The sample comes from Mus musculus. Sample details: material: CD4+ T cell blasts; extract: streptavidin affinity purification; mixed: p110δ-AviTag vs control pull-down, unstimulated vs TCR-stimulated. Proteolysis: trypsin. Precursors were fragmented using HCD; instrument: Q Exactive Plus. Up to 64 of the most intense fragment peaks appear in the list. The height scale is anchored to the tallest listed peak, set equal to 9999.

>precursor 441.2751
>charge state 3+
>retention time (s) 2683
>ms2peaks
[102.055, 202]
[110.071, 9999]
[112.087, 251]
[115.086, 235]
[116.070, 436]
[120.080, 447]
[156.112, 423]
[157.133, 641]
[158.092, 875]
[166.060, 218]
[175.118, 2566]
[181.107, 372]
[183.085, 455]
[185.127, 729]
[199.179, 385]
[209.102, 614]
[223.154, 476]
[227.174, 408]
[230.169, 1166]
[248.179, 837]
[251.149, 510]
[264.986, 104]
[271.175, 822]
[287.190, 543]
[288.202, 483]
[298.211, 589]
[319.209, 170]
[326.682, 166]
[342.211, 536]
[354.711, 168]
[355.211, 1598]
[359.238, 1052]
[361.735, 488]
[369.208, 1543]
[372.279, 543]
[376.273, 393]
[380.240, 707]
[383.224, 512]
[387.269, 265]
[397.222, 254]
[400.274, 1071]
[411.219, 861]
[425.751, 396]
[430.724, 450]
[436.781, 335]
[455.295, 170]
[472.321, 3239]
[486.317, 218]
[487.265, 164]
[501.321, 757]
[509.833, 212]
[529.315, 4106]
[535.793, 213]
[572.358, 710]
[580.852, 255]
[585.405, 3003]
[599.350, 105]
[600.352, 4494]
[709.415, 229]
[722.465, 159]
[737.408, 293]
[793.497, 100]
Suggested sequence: [TMT6plex]-GLEAHLIALR (0.99)
PTMs: a TMT 6/10/11-plex tag on the N-terminus | Formula: C57[13C]4H105N16[15N]O15 | Calculated monoisotopic mass: 1320.8081 Da | Precursor error: -3.5 ppm | Protein's organism: Mus musculus
What each peak is: y1 +R (175.118) | y2 +L (288.202) | y3 +A (359.238) | y4 +I (472.321) | y5 +L (585.405) | y6 +H (722.465) | y6++ (361.735) | y7 +A (793.497) | b1 +[TMT6plex]-G (287.190) | b2 +L (400.274) | b3 +E (529.315) | b4 +A (600.352) | b5 +H (737.408) | b5++ (369.208) | b6++ +L (425.751) | y1-NH3 (158.092) | y2-NH3 (271.175) | y3-NH3 (342.211) | y4-NH3 (455.295) | a2 (372.279) | a3 (501.321) | a4 (572.358) | a5 (709.415) | IA-CO internal (157.133) | AH-CO internal (181.107) | IA internal (185.127) | LI-CO internal (199.179) | AH internal (209.102) | HL-CO internal (223.154) | LI internal (227.174) | HL internal (251.149) | LIA internal (298.211) | imm E (102.055) | imm H (110.071) | imm R-NH3 (112.087) | tag ion (230.169)